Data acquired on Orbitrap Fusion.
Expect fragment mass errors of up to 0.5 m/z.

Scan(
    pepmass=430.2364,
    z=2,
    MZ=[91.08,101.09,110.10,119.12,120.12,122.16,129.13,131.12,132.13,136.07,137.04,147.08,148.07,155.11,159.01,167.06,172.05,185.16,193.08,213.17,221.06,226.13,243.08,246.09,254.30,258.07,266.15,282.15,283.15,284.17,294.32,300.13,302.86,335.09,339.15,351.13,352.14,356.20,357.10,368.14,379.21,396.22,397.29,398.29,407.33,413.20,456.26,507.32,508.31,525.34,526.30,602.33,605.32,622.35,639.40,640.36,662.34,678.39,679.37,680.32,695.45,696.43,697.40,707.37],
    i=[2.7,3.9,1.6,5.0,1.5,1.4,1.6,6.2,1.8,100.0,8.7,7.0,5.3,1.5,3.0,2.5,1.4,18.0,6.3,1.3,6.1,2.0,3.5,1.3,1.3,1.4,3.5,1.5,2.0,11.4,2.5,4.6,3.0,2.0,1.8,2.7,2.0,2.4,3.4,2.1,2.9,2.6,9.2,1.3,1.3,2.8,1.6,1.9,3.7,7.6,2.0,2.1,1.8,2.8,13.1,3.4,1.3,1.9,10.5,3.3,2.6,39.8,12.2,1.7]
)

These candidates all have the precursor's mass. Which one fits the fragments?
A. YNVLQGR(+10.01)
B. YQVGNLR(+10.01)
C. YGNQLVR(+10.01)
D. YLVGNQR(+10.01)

C (YGNQLVR(+10.01)).

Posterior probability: 99%
Fragment ions:
y1 +R(+10.01): 185.16
y2 +V: 284.17
y3 +L: 397.29
y4 +Q: 525.34
y5 +N: 639.40
y6 +G: 696.43
b2 +YG: 221.06
b3 +N: 335.09
y1-18: 167.06
y2-18: 266.15
y3-18: 379.21
y4-17: 508.31
y5-17: 622.35
y6-17: 679.37
a2: 193.08
y3 iso1: 398.29
y4 iso1: 526.30
y5 iso1: 640.36
y6-17 iso1: 680.32
y6 iso1: 697.40